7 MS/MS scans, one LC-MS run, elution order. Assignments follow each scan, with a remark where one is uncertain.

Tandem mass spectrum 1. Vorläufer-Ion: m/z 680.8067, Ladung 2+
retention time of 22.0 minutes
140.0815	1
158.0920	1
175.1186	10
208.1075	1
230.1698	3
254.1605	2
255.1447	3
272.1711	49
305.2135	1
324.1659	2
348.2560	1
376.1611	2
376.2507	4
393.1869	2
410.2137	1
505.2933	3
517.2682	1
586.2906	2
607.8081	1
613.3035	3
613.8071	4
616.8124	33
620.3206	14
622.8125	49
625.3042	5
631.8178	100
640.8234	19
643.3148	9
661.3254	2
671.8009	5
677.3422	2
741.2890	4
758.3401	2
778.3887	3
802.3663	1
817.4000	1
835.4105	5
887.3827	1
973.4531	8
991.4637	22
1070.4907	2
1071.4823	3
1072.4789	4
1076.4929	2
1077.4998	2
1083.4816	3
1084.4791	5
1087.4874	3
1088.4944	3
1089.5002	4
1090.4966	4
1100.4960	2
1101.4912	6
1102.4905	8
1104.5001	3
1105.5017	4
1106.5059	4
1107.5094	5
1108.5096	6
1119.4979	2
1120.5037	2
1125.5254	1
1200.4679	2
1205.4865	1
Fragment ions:
m/z 175.1186: y1
m/z 272.1711: y2
m/z 376.2507: b1
m/z 835.4105: b5
m/z 158.0920: y1-NH3
m/z 254.1605: y2-H2O
m/z 255.1447: y2-NH3
m/z 887.3827: y8-H3PO4
m/z 817.4000: b5-H2O
m/z 991.4637: b7-H3PO4
m/z 348.2560: a1
m/z 631.8178: precursor-H3PO4++
m/z 671.8009: precursor-H2O++
m/z 305.2135: cleaved tag
Peptide matches:
1. (tmtpro)-APAMC(cam)SS(ph)PR - 95%

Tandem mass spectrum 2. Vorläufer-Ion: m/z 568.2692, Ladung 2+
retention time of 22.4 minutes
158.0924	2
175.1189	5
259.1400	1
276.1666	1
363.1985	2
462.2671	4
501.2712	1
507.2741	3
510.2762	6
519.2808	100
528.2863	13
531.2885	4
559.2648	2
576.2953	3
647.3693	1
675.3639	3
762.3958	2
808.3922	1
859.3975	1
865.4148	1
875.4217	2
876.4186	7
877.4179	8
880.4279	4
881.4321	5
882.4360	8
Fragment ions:
m/z 175.1189: y1
m/z 276.1666: y2
m/z 363.1985: y3
m/z 462.2671: y4
m/z 507.2741: b2
m/z 158.0924: y1-NH3
m/z 259.1400: y2-NH3
m/z 531.2885: y5-H3PO4
m/z 576.2953: b3-H3PO4
m/z 675.3639: b4-H3PO4
m/z 762.3958: b5-H3PO4
m/z 519.2808: precursor-H3PO4++
m/z 559.2648: precursor-H2O++
Peptide matches:
1. (tmtpro)-SDS(ph)VSTR - 98%

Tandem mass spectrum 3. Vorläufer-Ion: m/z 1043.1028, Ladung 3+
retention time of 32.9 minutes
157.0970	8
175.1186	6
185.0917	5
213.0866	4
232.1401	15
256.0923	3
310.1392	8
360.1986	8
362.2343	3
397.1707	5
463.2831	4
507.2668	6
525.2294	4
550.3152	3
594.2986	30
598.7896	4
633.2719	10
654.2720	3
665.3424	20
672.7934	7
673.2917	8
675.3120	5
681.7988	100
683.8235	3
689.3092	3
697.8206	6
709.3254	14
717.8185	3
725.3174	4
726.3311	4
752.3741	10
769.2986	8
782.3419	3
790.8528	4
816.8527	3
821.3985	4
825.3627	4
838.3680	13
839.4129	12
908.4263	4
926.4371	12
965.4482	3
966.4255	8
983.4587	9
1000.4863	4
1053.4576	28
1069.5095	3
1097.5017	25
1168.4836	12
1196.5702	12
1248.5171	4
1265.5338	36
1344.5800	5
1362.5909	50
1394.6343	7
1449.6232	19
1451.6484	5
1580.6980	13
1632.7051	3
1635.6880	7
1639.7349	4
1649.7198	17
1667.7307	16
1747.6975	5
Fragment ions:
m/z 175.1186: y1
m/z 232.1401: y2
m/z 360.1986: y3
m/z 507.2668: y4
m/z 594.2986: y5
m/z 709.3254: y6
m/z 838.3680: y7
m/z 966.4255: y8
m/z 1053.4576: y9
m/z 1168.4836: y10
m/z 1265.5338: y11
m/z 633.2719: y11++
m/z 1362.5909: y12
m/z 681.7988: y12++
m/z 1449.6232: y13
m/z 725.3174: y13++
m/z 1635.6880: y15
m/z 362.2343: b1
m/z 463.2831: b2
m/z 550.3152: b3
m/z 665.3424: b4
m/z 752.3741: b5
m/z 839.4129: b6
m/z 926.4371: b7
m/z 983.4587: b8
m/z 1097.5017: b9
m/z 1196.5702: b10
m/z 1248.5171: y11-NH3
m/z 1344.5800: y12-H2O
m/z 672.7934: y12-H2O++
m/z 673.2917: y12-NH3++
m/z 821.3985: b6-H2O
m/z 908.4263: b7-H2O
m/z 965.4482: b8-H2O
m/z 1394.6343: b12-H3PO4
m/z 1451.6484: b13-H3PO4
m/z 1580.6980: b14-H3PO4
m/z 1667.7307: b15-H3PO4
m/z 1747.6975: b15-H2O
m/z 1069.5095: a9
m/z 157.0970: int SP-CO
m/z 185.0917: int SP
m/z 213.0866: int PD
m/z 310.1392: int PPD
m/z 397.1707: int SPPD
m/z 525.2294: int PPDSQ
m/z 654.2720: int PPDSQE
Peptide matches:
1. (tmtpro)-GTSDSSSGNVS(ph)EGESPPDSQEDSFQGR - 99%

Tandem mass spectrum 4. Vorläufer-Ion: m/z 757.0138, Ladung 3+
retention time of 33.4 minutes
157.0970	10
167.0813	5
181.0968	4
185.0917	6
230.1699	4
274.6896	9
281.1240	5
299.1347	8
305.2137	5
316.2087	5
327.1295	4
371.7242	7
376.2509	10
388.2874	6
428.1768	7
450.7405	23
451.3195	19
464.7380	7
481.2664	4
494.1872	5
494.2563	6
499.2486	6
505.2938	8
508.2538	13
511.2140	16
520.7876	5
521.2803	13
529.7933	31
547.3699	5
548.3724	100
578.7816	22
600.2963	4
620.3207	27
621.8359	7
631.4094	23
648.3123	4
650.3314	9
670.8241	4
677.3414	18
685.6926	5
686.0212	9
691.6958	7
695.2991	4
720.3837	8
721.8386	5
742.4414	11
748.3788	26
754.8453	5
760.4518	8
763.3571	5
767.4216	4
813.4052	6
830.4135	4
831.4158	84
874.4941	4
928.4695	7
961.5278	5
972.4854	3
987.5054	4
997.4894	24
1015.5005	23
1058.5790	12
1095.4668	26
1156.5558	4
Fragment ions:
m/z 451.3195: y1
m/z 548.3724: y2
m/z 274.6896: y2++
m/z 1156.5558: y7
m/z 578.7816: y7++
m/z 670.8241: y9++
m/z 376.2509: b1
m/z 505.2938: b2
m/z 620.3207: b3
m/z 677.3414: b4
m/z 748.3788: b5
m/z 631.4094: y3-H3PO4
m/z 316.2087: y3-H3PO4++
m/z 760.4518: y4-H3PO4
m/z 874.4941: y5-H3PO4
m/z 961.5278: y6-H3PO4
m/z 481.2664: y6-H3PO4++
m/z 1058.5790: y7-H3PO4
m/z 529.7933: y7-H3PO4++
m/z 621.8359: y9-H3PO4++
m/z 831.4158: b6-H3PO4
m/z 928.4695: b7-H3PO4
m/z 1015.5005: b8-H3PO4
m/z 1095.4668: b8-H2O
m/z 720.3837: a5
m/z 157.0970: int PS-CO
m/z 167.0813: int PS-H2O
m/z 185.0917: int PS
m/z 281.1240: int PSN-H2O
m/z 299.1347: int PSN
m/z 428.1768: int PSNE
m/z 305.2137: cleaved tag
Peptide matches:
1. (tmtpro)-AEDGAT(ph)PSPSNET(ph)PK(tmtpro) - 99%

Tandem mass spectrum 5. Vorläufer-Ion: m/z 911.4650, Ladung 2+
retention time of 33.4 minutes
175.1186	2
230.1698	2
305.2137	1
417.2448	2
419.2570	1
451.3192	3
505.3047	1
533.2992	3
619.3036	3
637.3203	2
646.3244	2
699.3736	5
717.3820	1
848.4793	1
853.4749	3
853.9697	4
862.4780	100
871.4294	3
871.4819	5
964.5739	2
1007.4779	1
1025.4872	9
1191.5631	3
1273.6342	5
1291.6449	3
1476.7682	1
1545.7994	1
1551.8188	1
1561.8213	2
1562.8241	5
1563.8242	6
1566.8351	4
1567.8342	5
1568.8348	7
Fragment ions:
m/z 451.3192: y1
m/z 964.5739: y5
m/z 417.2448: y4-H2O++
m/z 1273.6342: b8-H3PO4
m/z 637.3203: b8-H3PO4++
m/z 862.4780: precursor-H3PO4++
m/z 305.2137: cleaved tag
Peptide matches:
1. (tmtpro)-S(ph)QEELREDK(tmtpro) - 90%

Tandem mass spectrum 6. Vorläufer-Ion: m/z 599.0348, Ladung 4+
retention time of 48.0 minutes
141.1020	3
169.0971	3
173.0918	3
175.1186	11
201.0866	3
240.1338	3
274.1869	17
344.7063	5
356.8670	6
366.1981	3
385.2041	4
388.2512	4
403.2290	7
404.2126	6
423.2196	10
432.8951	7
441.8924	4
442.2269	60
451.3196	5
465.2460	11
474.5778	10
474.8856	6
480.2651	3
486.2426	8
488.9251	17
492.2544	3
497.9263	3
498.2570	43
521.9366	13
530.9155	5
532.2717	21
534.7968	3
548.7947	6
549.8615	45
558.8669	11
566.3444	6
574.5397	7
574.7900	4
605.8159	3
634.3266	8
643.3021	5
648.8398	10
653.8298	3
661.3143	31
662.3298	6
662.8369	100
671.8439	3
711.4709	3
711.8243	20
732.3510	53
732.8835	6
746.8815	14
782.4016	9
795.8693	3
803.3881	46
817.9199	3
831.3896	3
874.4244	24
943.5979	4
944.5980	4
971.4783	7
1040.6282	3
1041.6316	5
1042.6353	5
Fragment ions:
m/z 175.1186: y1
m/z 274.1869: y2
m/z 403.2290: y3
m/z 532.2717: y4
m/z 661.3143: y5
m/z 732.3510: y6
m/z 803.3881: y7
m/z 874.4244: y8
m/z 971.4783: y9
m/z 486.2426: y9++
m/z 711.8243: b12++
m/z 474.8856: b12+++
m/z 795.8693: b14++
m/z 530.9155: b14+++
m/z 831.3896: b15++
m/z 643.3021: y5-H2O
m/z 344.7063: b4-H3PO4++
m/z 480.2651: b7-H3PO4++
m/z 548.7947: b8-H3PO4++
m/z 605.8159: b10-H3PO4++
m/z 634.3266: b11-H3PO4++
m/z 662.8369: b12-H3PO4++
m/z 746.8815: b14-H3PO4++
m/z 782.4016: b15-H3PO4++
m/z 817.9199: b16-H3PO4++
m/z 574.5397: precursor-H3PO4++++
m/z 141.1020: int PA-CO
m/z 169.0971: int PA
m/z 173.0918: int AE-CO
m/z 201.0866: int AE
m/z 240.1338: int PAA
m/z 574.7900: precursor-H3PO4++++ iso1
Peptide matches:
1. (tmtpro)-T(ph)GSRPSSHGGGGPAAAEEEVR - 75%
2. (tmtpro)-TGS(ph)RPSSHGGGGPAAAEEEVR - 20%
Same sequence; the site is what is uncertain.

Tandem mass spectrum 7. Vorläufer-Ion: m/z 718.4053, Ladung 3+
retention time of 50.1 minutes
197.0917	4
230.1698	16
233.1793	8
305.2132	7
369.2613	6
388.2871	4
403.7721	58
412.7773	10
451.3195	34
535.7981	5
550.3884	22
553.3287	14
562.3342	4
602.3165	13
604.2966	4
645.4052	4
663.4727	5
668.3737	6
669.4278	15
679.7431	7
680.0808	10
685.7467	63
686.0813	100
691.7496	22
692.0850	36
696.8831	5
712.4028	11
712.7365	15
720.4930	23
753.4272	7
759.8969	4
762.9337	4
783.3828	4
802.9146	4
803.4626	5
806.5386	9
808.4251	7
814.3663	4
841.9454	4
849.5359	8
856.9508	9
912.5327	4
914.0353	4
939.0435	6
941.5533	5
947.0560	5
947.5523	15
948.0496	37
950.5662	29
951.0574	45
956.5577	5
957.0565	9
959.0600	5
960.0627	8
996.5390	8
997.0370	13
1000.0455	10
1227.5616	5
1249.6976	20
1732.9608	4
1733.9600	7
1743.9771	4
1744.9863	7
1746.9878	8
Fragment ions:
m/z 451.3195: y1
m/z 550.3884: y2
m/z 663.4727: y3
m/z 720.4930: y4
m/z 849.5359: y5
m/z 1249.6976: y9
m/z 369.2613: b1++
m/z 602.3165: b5++
m/z 806.5386: b2-H3PO4
m/z 403.7721: b2-H3PO4++
m/z 535.7981: b4-H2O++
m/z 553.3287: b5-H3PO4++
m/z 668.3737: b7-H3PO4++
m/z 696.8831: b8-H3PO4++
m/z 753.4272: b9-H3PO4++
m/z 685.7467: precursor-H3PO4+++
m/z 712.4028: precursor-H2O+++
m/z 712.7365: precursor-NH3+++
m/z 305.2132: cleaved tag
m/z 686.0813: precursor-H3PO4+++ iso1
Peptide matches:
1. (tmtpro)-K(tmtpro)S(ph)PSDTEGLVK(tmtpro) - 99%

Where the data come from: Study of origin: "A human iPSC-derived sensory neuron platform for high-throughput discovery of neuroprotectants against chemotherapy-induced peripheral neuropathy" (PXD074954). Sample species: Homo sapiens. The sample: run type: fraction series; extract: Fe-NTA phosphopeptide enrichment; fraction: 17. Proteins were subjected to digestion with trypsin. Instrument: Orbitrap Ascend; fragmentation: HCD.